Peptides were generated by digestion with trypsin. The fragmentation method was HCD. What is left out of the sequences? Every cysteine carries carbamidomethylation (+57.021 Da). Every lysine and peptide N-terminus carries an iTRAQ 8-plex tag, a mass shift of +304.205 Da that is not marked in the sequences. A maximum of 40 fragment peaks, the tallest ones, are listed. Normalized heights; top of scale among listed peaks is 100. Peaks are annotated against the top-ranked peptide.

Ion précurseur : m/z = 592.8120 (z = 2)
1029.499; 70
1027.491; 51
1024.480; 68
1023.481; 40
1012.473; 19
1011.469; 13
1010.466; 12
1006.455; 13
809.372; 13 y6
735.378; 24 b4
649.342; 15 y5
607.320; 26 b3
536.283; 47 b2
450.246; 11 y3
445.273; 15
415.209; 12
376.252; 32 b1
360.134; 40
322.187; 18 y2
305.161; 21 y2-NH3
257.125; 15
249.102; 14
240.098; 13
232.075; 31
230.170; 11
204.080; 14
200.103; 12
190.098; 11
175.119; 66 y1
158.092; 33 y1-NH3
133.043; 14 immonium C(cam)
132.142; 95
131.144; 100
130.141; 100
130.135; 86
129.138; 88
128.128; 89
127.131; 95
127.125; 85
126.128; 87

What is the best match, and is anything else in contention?
1. ACAQQFR - 99%

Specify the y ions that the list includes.
y1, y2, y3, y5 and y6.